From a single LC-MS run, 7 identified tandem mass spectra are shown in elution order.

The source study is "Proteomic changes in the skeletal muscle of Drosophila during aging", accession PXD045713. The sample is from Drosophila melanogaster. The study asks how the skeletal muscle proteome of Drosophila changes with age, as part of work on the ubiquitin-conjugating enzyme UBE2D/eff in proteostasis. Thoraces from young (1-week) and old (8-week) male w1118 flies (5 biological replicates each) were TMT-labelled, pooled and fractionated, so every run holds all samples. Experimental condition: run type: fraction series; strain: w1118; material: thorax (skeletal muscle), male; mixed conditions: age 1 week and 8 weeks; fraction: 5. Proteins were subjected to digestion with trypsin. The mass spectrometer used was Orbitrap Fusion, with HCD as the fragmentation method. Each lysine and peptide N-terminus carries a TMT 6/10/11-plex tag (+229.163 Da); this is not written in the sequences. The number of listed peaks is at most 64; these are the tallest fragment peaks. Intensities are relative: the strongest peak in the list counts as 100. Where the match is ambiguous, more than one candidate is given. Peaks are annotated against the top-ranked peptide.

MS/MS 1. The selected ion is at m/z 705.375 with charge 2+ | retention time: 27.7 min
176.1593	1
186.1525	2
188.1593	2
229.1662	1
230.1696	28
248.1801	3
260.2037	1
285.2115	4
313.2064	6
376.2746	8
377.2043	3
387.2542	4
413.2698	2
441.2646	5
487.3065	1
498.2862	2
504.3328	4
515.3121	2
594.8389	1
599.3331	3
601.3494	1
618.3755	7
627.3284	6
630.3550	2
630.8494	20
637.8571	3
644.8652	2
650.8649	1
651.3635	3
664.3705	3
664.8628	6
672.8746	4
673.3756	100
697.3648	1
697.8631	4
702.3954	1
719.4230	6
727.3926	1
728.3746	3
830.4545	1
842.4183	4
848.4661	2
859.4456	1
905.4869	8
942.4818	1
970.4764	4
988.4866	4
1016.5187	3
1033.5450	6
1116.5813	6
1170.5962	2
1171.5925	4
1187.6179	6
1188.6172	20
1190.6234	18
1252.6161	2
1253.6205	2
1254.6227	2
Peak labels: 376.2746 y1 +K, 504.3328 y2 +Q, 618.3755 y3 +N, 719.4230 y4 +T, 848.4661 y5 +E, 905.4869 y6 +G, 1033.5450 y7 +Q, 377.2043 b1 +M(+15.99), 487.3065 y2-NH3, 601.3494 y3-NH3, 702.3954 y4-NH3, 830.4545 y5-H2O, 1016.5187 y7-NH3, 441.2646 b2-CH4SO, 498.2862 b3-CH4SO, 627.3284 b4-CH4SO, 728.3746 b5-CH4SO, 842.4183 b6-CH4SO, 970.4764 b7-CH4SO, 673.3756 precursor-CH4SO^2+, 230.1696 whole tag
Best candidate: M(+15.99)QGETNQK, 0.90
Bond coverage: 7 of 7; Observed mass: 1408.735 Da

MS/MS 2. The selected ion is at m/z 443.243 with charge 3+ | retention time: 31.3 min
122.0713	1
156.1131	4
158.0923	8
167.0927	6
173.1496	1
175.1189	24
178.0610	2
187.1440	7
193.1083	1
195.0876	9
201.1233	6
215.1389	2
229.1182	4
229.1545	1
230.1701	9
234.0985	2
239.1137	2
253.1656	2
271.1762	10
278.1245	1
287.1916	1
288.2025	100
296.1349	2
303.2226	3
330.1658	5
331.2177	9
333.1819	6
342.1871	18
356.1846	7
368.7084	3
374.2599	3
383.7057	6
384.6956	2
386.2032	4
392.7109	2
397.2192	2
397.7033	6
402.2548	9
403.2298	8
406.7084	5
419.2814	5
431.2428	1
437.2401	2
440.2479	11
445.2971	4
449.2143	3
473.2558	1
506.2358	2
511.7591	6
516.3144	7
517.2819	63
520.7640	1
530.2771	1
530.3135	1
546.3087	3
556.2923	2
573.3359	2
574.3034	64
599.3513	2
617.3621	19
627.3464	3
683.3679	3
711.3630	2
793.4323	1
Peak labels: 175.1189 y1 +R, 288.2025 y2 +L, 403.2298 y3 +D, 516.3144 y4 +I, 617.3621 y5 +T, 331.2177 b1 +T, 402.2548 b2 +A, 517.2819 b3 +D, 574.3034 b4 +G, 711.3630 b5 +H, 356.1846 b5^2+, 406.7084 b6^2+ +T, 520.7640 b8^2+ +ID, 158.0923 y1-NH3, 271.1762 y2-NH3, 386.2032 y3-NH3, 599.3513 y5-H2O, 368.7084 y6-H2O^2+, 793.4323 y7-H2O, 397.2192 y7-H2O^2+, 556.2923 b4-H2O, 397.7033 b6-H2O^2+, 511.7591 b8-H2O^2+, 303.2226 a1, 374.2599 a2, 546.3087 a4, 683.3679 a5, 437.2401 precursor-H2O^3+, 167.0927 internal GH-CO, 187.1440 internal TI-CO, 195.0876 internal GH, 201.1233 internal ID-CO, 215.1389 internal TI, 229.1182 internal ID, 239.1137 internal HT, 278.1245 internal GHT-H2O, 296.1349 internal GHT, 330.1658 internal TID, 230.1701 whole tag
Best candidate: TADGHTIDLR, 0.99
Bond coverage: 9 of 9; Observed mass: 1326.707 Da

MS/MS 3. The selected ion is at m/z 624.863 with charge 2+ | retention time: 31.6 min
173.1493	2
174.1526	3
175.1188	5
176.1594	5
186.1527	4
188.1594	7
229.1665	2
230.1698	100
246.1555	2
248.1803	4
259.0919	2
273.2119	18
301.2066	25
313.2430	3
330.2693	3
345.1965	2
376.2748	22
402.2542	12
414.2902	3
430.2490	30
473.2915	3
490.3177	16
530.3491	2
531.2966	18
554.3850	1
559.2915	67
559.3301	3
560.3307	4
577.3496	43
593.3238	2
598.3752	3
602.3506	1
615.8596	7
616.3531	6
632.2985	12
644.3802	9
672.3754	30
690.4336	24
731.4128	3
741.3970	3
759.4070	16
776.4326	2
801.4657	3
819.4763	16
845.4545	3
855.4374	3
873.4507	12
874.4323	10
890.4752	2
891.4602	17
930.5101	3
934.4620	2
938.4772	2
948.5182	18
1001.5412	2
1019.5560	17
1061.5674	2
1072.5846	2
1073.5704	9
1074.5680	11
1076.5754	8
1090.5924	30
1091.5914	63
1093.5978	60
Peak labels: 376.2748 y1 +K, 490.3177 y2 +N, 577.3496 y3 +S, 690.4336 y4 +I, 819.4763 y5 +E, 948.5182 y6 +E, 301.2066 b1 +A, 430.2490 b2 +E, 559.2915 b3 +E, 672.3754 b4 +I, 759.4070 b5 +S, 873.4507 b6 +N, 473.2915 y2-NH3, 801.4657 y5-H2O, 930.5101 y6-H2O, 741.3970 b5-H2O, 855.4374 b6-H2O, 273.2119 a1, 402.2542 a2, 531.2966 a3, 644.3802 a4, 731.4128 a5, 845.4545 a6, 615.8596 precursor-H2O^2+, 616.3531 precursor-NH3^2+, 259.0919 internal EE, 230.1698 whole tag
Best candidate: AEEISNK, 0.99
Bond coverage: 6 of 6; Observed mass: 1247.711 Da

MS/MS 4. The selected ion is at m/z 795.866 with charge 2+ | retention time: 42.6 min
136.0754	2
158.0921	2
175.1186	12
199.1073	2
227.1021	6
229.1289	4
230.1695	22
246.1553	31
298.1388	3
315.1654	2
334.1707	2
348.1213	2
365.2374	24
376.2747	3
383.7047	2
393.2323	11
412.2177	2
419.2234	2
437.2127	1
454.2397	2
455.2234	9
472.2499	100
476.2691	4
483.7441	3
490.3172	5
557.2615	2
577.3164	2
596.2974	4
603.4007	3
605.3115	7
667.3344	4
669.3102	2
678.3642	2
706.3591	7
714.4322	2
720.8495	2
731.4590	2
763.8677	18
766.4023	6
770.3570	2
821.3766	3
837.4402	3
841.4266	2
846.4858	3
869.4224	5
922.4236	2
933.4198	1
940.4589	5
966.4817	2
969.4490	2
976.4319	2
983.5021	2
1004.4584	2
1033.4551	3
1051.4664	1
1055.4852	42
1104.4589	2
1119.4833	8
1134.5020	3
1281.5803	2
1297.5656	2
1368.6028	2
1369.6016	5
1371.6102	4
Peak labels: 175.1186 y1 +R, 246.1553 y2 +A, 472.2499 y4 +PE, 821.3766 y7 +YAD, 922.4236 y8 +T, 1051.4664 y9 +E, 393.2323 b1 +Y, 669.3102 b3 +M(+15.99)E, 770.3570 b4 +T, 933.4198 b5 +Y, 1004.4584 b6 +A, 1119.4833 b7 +D, 158.0921 y1-NH3, 229.1289 y2-NH3, 454.2397 y4-H2O, 455.2234 y4-NH3, 1033.4551 y9-H2O, 1134.5020 y10-CH4SO, 476.2691 b2-CH4SO, 605.3115 b3-CH4SO, 706.3591 b4-CH4SO, 869.4224 b5-CH4SO, 940.4589 b6-CH4SO, 1055.4852 b7-CH4SO, 1281.5803 b9-CH4SO, 365.2374 a1, 763.8677 precursor-CH4SO^2+, 199.1073 internal PE-CO, 227.1021 internal PE, 298.1388 internal PEA, 136.0754 imm. Y, 230.1695 whole tag
Best candidate: YM(+15.99)ETYADPEAR, 0.99
Bond coverage: 9 of 10; Observed mass: 1589.717 Da

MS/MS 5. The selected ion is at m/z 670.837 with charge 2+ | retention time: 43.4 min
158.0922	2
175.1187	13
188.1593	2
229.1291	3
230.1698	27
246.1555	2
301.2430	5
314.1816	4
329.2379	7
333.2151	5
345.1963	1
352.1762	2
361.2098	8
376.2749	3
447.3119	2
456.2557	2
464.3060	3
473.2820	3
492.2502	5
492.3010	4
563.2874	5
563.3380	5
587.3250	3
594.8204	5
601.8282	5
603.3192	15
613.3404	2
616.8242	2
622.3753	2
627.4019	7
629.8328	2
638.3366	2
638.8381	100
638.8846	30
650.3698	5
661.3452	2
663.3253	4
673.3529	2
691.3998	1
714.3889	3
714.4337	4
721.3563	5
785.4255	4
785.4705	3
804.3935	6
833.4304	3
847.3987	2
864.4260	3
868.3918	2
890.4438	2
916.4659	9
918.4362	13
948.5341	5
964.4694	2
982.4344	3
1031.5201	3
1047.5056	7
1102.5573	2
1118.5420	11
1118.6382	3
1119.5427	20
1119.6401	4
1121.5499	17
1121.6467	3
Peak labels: 175.1187 y1 +R, 246.1555 y2 +A, 473.2820 y4 +NI, 361.2098 b1 +M, 492.2502 b2 +M, 563.2874 b3 +A, 721.3563 b5 +TG, 868.3918 b6 +M(+15.99), 982.4344 b7 +N, 158.0922 y1-NH3, 229.1291 y2-NH3, 456.2557 y4-NH3, 613.3404 y6-CH4SO, 714.3889 y7-CH4SO, 785.4255 y8-CH4SO, 916.4659 y9-CH4SO, 804.3935 b6-CH4SO, 918.4362 b7-CH4SO, 1031.5201 b8-CH4SO, 1102.5573 b9-CH4SO, 333.2151 a1, 638.8381 precursor-CH4SO^2+, 230.1698 whole tag
Best candidate: MMATGM(+15.99)NIAR, 0.85 or anything else, 0.15
Bond coverage: 8 of 9; Observed mass: 1339.659 Da

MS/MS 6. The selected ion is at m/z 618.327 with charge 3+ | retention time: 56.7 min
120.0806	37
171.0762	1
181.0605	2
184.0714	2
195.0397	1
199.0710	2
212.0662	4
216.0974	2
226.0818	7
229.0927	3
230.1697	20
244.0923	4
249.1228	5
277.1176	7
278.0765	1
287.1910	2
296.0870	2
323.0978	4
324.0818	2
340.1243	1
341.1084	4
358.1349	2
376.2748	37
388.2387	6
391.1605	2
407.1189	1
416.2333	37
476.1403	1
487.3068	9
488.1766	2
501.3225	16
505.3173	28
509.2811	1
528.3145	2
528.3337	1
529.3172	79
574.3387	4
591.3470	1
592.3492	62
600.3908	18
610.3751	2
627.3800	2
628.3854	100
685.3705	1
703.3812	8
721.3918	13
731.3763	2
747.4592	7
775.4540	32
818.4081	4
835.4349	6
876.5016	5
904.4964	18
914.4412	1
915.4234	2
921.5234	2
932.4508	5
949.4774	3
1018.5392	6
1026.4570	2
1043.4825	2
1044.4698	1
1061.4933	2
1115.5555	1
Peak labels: 376.2748 y1 +K, 505.3173 y2 +E, 592.3492 y3 +S, 721.3918 y4 +E, 835.4349 y5 +N, 949.4774 y6 +N, 287.1910 b1 +G, 416.2333 b2 +E, 529.3172 b3 +L, 628.3854 b4 +V, 775.4540 b5 +F, 904.4964 b6 +E, 1018.5392 b7 +N, 487.3068 y2-H2O, 574.3387 y3-H2O, 703.3812 y4-H2O, 818.4081 y5-NH3, 932.4508 y6-NH3, 1061.4933 y7-NH3, 610.3751 b4-H2O, 1115.5555 b8-NH3, 388.2387 a2, 501.3225 a3, 600.3908 a4, 747.4592 a5, 876.5016 a6, 216.0974 internal EN-CO, 226.0818 internal EN-H2O, 229.0927 internal NN, 244.0923 internal EN, 249.1228 internal FE-CO, 277.1176 internal FE, 340.1243 internal ENN-H2O, 358.1349 internal ENN, 391.1605 internal FEN, 120.0806 imm. F, 230.1697 whole tag
Best candidate: GELVFENNESEK, 0.99
Bond coverage: 11 of 11; Observed mass: 1851.959 Da

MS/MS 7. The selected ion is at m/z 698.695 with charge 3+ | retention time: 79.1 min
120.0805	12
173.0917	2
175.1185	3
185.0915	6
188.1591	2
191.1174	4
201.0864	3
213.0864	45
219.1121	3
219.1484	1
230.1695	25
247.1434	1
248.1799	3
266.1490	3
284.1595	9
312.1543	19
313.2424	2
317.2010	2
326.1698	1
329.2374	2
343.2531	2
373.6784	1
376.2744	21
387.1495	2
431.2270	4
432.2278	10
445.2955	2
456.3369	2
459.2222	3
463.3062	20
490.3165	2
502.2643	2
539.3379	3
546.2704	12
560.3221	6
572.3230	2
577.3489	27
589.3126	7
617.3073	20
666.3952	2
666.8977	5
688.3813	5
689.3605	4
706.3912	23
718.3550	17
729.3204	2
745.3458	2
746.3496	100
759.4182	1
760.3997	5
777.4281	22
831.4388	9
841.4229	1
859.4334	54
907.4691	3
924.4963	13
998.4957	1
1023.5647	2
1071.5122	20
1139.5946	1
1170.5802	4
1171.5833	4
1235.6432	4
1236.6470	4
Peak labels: 376.2744 y1 +K, 463.3062 y2 +S, 577.3489 y3 +N, 706.3912 y4 +E, 777.4281 y5 +A, 924.4963 y6 +F, 1023.5647 y7 +V, 1235.6432 y9 +PD, 317.2010 b1 +S, 432.2278 b2 +D, 546.2704 b3 +N, 617.3073 b4 +A, 746.3496 b5 +E, 859.4334 b6 +I, 1071.5122 b8 +PD, 1170.5802 b9 +V, 445.2955 y2-H2O, 560.3221 y3-NH3, 688.3813 y4-H2O, 689.3605 y4-NH3, 759.4182 y5-H2O, 760.3997 y5-NH3, 907.4691 y6-NH3, 729.3204 b5-NH3, 841.4229 b6-H2O, 589.3126 a4, 718.3550 a5, 831.4388 a6, 173.0917 internal AE-CO, 185.0915 internal PD-CO, 191.1174 internal FA-CO, 201.0864 internal AE, 213.0864 internal PD, 219.1121 internal FA, 219.1484 internal VF-CO, 247.1434 internal VF, 312.1543 internal PDV, 326.1698 internal IPD, 459.2222 internal PDVF, 120.0805 imm. F, 230.1695 whole tag, 1171.5833 b9 isotope, 1236.6470 y9 isotope
Best candidate: SDNAEIPDVFAENSK, 0.99
Bond coverage: 13 of 14; Observed mass: 2093.063 Da